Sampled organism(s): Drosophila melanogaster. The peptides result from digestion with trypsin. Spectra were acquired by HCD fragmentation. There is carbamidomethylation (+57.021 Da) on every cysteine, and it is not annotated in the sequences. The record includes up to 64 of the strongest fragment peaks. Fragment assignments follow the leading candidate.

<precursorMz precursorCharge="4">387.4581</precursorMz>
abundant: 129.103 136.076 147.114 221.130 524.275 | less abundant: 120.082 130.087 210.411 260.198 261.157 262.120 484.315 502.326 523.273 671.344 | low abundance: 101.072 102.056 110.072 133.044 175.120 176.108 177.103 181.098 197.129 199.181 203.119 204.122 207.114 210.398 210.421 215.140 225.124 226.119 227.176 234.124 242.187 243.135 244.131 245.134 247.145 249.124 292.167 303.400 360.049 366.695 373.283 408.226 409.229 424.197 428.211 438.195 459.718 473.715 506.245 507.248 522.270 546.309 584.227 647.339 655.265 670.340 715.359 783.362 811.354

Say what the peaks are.
y1 +K (147.114), y2 +L (260.198), y3 +I (373.283), y4 +E (502.326), b2 +YK (292.167), b6 (715.359), b7++ +C (438.195), b8++ +A (473.715), y1-H2O (129.103), y1-NH3 (130.087), y2-H2O (242.187), y4-H2O (484.315), y7-NH3++ (408.226), internal-NTAH (424.197), imm E (102.056), imm H (110.072), imm C(cam) (133.044), imm Y (136.076)

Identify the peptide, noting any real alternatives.
YKNTAHCAVEILK
Match probability: 99%

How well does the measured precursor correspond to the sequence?
m/z calculated: 387.4566. Resulting error: +3.8 ppm.

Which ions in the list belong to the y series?
y1, y2, y3 and y4.